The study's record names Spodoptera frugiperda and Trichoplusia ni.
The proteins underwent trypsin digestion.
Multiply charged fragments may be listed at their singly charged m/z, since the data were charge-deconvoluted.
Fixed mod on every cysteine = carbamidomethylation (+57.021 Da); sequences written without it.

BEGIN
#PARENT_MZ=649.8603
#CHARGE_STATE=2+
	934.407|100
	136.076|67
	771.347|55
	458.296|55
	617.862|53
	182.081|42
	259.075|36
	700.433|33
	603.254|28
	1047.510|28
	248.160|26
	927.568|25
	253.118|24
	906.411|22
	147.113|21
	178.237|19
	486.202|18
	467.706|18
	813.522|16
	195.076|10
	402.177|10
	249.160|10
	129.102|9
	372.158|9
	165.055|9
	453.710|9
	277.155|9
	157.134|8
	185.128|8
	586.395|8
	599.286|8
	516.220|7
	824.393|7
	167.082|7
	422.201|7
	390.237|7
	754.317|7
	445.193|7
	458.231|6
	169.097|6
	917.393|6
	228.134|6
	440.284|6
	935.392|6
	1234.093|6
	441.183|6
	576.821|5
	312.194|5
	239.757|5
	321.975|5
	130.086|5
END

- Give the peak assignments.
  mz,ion
458.296,y4
617.862,prec-CH4SO(2+)
259.075,b2
700.433,y6
248.160,y2
927.568,y8
147.113,y1
486.202,b4
813.522,y7
195.076,b2-CH4SO
129.102,y1-H2O
372.158,b3
586.395,y5
599.286,b5
824.393,b7-NH3
422.201,b4-CH4SO
440.284,y4-H2O
312.194,int(PLT)
130.086,y1-NH3

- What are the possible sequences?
  (-17.03)-QM(+15.99)LNLNKPLTK (confident, 99%)